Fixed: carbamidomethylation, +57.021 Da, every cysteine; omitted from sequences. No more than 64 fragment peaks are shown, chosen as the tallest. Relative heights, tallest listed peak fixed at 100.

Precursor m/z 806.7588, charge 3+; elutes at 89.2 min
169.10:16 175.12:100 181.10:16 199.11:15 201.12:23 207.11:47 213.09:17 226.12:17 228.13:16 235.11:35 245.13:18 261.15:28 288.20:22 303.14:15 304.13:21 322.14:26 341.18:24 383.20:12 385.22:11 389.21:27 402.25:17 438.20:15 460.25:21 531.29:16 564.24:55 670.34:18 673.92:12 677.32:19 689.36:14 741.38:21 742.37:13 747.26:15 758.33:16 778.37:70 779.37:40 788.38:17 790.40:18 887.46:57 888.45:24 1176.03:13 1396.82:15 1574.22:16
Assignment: YASLDPDKDTLALKPTSAAAGAGGK (fairly high)
Elemental formula: C105H172N28O37 | Calculated monoisotopic mass: 2417.2438 Da | Intensity explained: 34% | Bonds covered: 9 of 24 | Precursor neutral mass: 2417.255 Da
Marked peaks: y11 887.46 | a2 207.11 | b2 235.11 | y3 261.15 | y5 389.21 | b3 322.14 | internal-PDK 341.18 | y6 460.25 | b3-H2O 304.13 | y10 790.40 | internal-PDKDTL 670.34 | y7 531.29 | y9 689.36

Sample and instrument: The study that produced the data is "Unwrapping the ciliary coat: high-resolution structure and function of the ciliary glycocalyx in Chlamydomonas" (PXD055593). Sample species: Chlamydomonas reinhardtii. Sample conditions: strain: M32; genotype: wild type; material: isolated cilia. Proteolysis was carried out with trypsin. Setup: Q Exactive HF, HCD.